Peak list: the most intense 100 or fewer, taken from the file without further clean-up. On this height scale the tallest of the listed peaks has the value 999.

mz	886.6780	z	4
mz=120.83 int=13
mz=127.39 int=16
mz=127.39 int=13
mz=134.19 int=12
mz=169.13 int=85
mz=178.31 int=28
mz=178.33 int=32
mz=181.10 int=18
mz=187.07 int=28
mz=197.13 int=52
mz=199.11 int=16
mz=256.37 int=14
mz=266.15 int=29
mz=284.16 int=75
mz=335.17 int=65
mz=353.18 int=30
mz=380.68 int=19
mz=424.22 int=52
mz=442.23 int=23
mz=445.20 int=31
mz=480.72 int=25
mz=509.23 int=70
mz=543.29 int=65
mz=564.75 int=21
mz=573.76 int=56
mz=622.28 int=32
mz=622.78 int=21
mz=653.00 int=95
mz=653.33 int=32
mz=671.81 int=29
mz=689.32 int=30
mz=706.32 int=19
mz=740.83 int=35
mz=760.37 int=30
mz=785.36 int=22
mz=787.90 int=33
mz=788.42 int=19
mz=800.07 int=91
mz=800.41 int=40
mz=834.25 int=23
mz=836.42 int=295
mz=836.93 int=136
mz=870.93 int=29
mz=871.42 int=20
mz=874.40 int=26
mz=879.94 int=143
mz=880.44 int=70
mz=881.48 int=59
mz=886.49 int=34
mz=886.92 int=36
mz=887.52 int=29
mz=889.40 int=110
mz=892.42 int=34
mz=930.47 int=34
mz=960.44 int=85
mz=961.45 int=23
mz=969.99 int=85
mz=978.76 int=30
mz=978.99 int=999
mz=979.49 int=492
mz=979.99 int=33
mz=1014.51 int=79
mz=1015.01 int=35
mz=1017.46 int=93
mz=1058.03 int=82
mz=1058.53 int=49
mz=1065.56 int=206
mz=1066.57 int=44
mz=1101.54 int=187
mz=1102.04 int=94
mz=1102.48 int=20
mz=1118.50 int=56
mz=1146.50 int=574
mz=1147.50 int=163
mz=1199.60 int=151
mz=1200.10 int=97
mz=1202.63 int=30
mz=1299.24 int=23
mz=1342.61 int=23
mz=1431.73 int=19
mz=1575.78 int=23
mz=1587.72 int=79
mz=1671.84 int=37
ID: RTSGASEAEAGEPVSSAPTSPPSSTHPSPQLPSSPR
Assignment confidence: 0.99
Other possibilities: -
PTMs: none
Precursor mass error: -1.3 ppm
Explained intensity: 90%
Cleavages seen: 19 of 35
Observed mass: 3542.683 Da
Fragment annotation:
* 169.13 = internal PV-CO
* 181.10 = internal PT-H2O
* 187.07 = internal GE
* 197.13 = internal PV
* 199.11 = internal PT
* 266.15 = internal PVS-H2O
* 284.16 = internal PVS
* 380.68 = b8²⁺
* 442.23 = internal PVSSA
* 445.20 = b9²⁺
* 480.72 = b10²⁺
* 509.23 = b11²⁺
* 543.29 = y5
* 564.75 = b12-H2O²⁺
* 573.76 = b12²⁺
* 622.28 = b13²⁺
* 622.78 = b13²⁺ M+1
* 653.00 = y19³⁺
* 653.33 = y19³⁺ M+1
* 671.81 = b14²⁺
* 689.32 = b7
* 706.32 = b15-H2O²⁺
* 760.37 = b8
* 785.36 = b17-H2O²⁺
* 787.90 = y15²⁺
* 800.07 = y24³⁺
* 800.41 = y24³⁺ M+1
* 836.42 = y16²⁺
* 836.93 = y16²⁺ M+1
* 870.93 = y17-H2O²⁺
* 871.42 = y17-NH3²⁺
* 879.94 = y17²⁺
* 880.44 = y17²⁺ M+1
* 881.48 = y8
* 889.40 = b9
* 930.47 = y18²⁺
* 960.44 = b10
* 969.99 = y19-H2O²⁺
* 978.99 = y19²⁺
* 979.49 = y19²⁺ M+1
* 979.99 = y19²⁺ M+2
* 1014.51 = y20²⁺
* 1015.01 = y20²⁺ M+1
* 1017.46 = b11
* 1058.03 = y21²⁺
* 1058.53 = y21²⁺ M+1
* 1065.56 = y10
* 1066.57 = y10 M+1
* 1101.54 = y22²⁺
* 1102.04 = y22²⁺ M+1
* 1118.50 = a12
* 1146.50 = b12
* 1147.50 = b12 M+1
* 1199.60 = y24²⁺
* 1200.10 = y24²⁺ M+1
* 1202.63 = y11
* 1342.61 = b14
* 1587.72 = b17
* 1671.84 = y16

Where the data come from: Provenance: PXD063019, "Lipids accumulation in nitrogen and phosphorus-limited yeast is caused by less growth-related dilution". The study's record names Yarrowia lipolytica and Rhodotorula toruloides. Sample details: strain: IFO0880; material: cells; method: label-free data-dependent acquisition, Orbitrap Fusion Lumos. Digestion enzyme: trypsin. Ion dissociation was performed by HCD.